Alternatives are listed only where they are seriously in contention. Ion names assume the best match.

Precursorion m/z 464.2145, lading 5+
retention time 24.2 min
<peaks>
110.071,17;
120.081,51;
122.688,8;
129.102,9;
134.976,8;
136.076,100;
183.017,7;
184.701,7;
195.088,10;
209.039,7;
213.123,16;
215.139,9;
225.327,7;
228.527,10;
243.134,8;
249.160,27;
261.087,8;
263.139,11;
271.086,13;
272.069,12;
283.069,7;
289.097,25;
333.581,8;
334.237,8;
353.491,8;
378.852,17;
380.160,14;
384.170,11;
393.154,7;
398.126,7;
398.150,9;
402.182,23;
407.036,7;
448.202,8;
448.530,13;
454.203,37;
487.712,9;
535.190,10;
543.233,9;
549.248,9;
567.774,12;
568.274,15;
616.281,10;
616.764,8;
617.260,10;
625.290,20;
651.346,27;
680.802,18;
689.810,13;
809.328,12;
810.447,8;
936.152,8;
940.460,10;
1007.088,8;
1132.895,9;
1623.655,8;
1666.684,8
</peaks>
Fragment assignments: y7 (940.46); y9++ +GH (567.77); y9+++ (378.85); y10++ +N(+0.98) (625.29); y11++ +E (689.81); b2 +QC(+57.02) (289.10); b3 +I (402.18); b4 +F (549.25); y1-H2O (129.10); y10-H2O++ (616.28); y11-H2O++ (680.80); b2-H2O (271.09); b2-NH3 (272.07); b3-H2O (384.17); b6-NH3 (809.33); int GH (195.09); int LE-CO (215.14); int LE (243.13); Imm-H (110.07); Imm-F (120.08); Imm-Y (136.08); y9++ M+1 (568.27)
Ranking:
* QC(+57.02)IFNYLEN(+0.98)GHNQHREEK: 40%
Measured neutral mass: 2316.036 Da

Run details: The protein sample was treated with trypsin for digestion. Spectra were acquired on Q Exactive.